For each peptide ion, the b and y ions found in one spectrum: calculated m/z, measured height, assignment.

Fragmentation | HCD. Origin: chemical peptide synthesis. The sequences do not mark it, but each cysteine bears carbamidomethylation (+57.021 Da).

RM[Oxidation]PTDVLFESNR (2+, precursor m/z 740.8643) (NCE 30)
{175.12, 284} "y1"
{304.14, 42} "b2"
{376.19, 357} "y3"
{553.27, 448} "b9(2+)"
{617.27, 415} "b5"
{652.30, 45} "y5"
{716.34, 43} "b6"
{829.42, 80} "b7"
{864.46, 1000} "y7"
{979.48, 47} "y8"
{1105.53, 237} "b9"
{1177.58, 352} "y10"
{1324.62, 78} "y11"

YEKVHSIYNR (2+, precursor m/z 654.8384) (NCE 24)
{175.12, 53} "y1"
{293.11, 64} "b2"
{421.21, 163} "b3"
{452.23, 67} "y3"
{508.79, 601} "y8(2+)"
{520.28, 525} "b4"
{573.31, 175} "y9(2+)"
{652.34, 471} "y5"
{657.34, 332} "b5"
{789.40, 1000} "y6"
{857.45, 64} "b7"
{888.47, 354} "y7"
{1016.56, 156} "y8"

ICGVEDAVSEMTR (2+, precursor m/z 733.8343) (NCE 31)
{175.12, 93} "y1"
{274.12, 394} "b2"
{276.17, 44} "y2"
{331.14, 345} "b3"
{407.21, 107} "y3"
{430.21, 80} "b4"
{536.25, 69} "y4"
{559.25, 10} "b5"
{623.28, 420} "y5"
{677.29, 80} "y12(2+)"
{722.35, 258} "y6"
{793.39, 425} "y7"
{844.39, 10} "b8"
{908.41, 485} "y8"
{1037.46, 901} "y9"
{1136.53, 164} "y10"
{1193.55, 1000} "y11"
{1353.58, 115} "y12"

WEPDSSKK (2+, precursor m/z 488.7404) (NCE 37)
{147.11, 361} "y1"
{275.21, 130} "y2"
{316.13, 153} "b2"
{331.18, 130} "y6(2+)"
{362.24, 97} "y3"
{449.27, 281} "y4"
{564.30, 141} "y5"
{661.35, 1000} "y6"
{790.39, 39} "y7"

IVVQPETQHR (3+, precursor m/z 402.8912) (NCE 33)
{175.12, 312} "y1"
{213.16, 167} "b2"
{271.15, 15} "y4(2+)"
{312.18, 94} "y2"
{312.23, 9} "b3"
{335.67, 12} "y5(2+)"
{384.19, 317} "y6(2+)"
{541.28, 263} "y4"
{670.33, 159} "y5"
{767.38, 1000} "y6"
{895.44, 42} "y7"

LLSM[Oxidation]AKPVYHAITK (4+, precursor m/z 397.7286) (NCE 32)
{147.11, 533} "y1"
{227.18, 118} "b2"
{248.16, 679} "y2"
{285.17, 254} "y5(2+)"
{310.18, 41} "y8(3+)"
{361.24, 214} "y3"
{425.57, 135} "y11(3+)"
{432.28, 525} "y4"
{454.58, 275} "y12(3+)"
{464.77, 564} "y8(2+)"
{528.81, 122} "y9(2+)"
{564.33, 159} "y10(2+)"
{569.34, 440} "y5"
{637.85, 57} "y11(2+)"
{681.37, 436} "y12(2+)"
{732.40, 446} "y6"
{831.47, 131} "y7"
{928.53, 1000} "y8"

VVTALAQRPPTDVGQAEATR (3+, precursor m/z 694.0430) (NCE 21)
{199.14, 646} "b2"
{300.19, 210} "b3"
{347.20, 11} "y3"
{366.69, 19} "y7(2+)"
{371.23, 221} "b4"
{416.22, 13} "y8(2+)"
{420.26, 40} "b8(2+)"
{476.25, 44} "y4"
{484.31, 309} "b5"
{547.28, 61} "y5"
{555.35, 146} "b6"
{621.31, 277} "y12(2+)"
{625.35, 38} "b12(2+)"
{674.88, 36} "b13(2+)"
{683.41, 55} "b7"
{699.36, 248} "y13(2+)"
{732.36, 130} "y7"
{763.39, 429} "y14(2+)"
{798.91, 1000} "y15(2+)"
{831.43, 52} "y8"
{839.51, 145} "b8"
{855.45, 501} "y16(2+)"
{890.97, 268} "y17(2+)"
{941.49, 783} "y18(2+)"
{946.46, 16} "y9"
{1241.61, 23} "y12"

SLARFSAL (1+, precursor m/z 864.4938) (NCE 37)
{201.12, 1000} "b2"
{203.14, 85} "y2"
{272.16, 295} "b3"
{290.17, 47} "y3"
{428.26, 622} "b4"
{437.24, 60} "y4"
{575.33, 69} "b5"
{593.34, 80} "y5"
{662.36, 80} "b6"
{664.38, 68} "y6"
{733.40, 173} "b7"